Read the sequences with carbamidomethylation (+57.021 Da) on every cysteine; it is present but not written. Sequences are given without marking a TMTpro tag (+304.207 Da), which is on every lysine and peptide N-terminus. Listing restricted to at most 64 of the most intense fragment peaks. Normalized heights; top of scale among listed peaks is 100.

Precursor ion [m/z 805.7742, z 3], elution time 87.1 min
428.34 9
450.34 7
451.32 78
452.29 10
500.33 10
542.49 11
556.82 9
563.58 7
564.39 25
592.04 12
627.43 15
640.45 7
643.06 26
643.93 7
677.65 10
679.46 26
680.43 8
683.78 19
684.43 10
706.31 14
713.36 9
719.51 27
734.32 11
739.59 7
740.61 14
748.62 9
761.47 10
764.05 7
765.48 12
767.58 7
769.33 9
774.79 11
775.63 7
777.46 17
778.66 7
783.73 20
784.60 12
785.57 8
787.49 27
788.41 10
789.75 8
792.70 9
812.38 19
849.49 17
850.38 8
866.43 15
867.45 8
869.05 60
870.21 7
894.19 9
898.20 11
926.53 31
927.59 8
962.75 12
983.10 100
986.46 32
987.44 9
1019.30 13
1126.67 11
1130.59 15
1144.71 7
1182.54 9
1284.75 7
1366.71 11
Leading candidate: N[Deamidated]GYSCVPVALAEGLDIK
Certainty: 95%
Error: -0.2 ppm | Cleavages seen: 11 of 16 | Protein match: Lysine-specific histone demethylase 1A (KDM1A, O60341) | Protein positions: 569-585 | Species: Homo sapiens
Matched peaks:
451.32 y(1)
564.39 y(2)
679.46 y(3)
849.49 y(5)
640.45 b(3)
986.46 b(6)
1182.54 b(8)
592.04 b(8)^2
627.43 b(9)^2
1366.71 b(10)
683.78 b(10)^2
719.51 b(11)^2
812.38 b(13)^2
869.05 b(14)^2
926.53 b(15)^2
983.10 b(16)^2
1144.71 y(8)-18
452.29 y(1) M+1
680.43 y(3) M+1
850.38 y(5) M+1
987.44 b(6) M+1

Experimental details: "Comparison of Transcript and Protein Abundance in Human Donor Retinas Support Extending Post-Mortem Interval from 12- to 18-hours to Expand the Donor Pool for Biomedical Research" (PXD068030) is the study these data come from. The origin of the sample is Homo sapiens. The sample: material: retina (macular punch inferior to fovea); mixed in multiplex: post-mortem interval 12 h and 18 h, 7 donors; fraction: high pH fraction 27% acetonitrile. enzyme=trypsin. How were the spectra acquired? On Orbitrap Eclipse, using CID. Fragment m/z values are accurate only to about 0.5.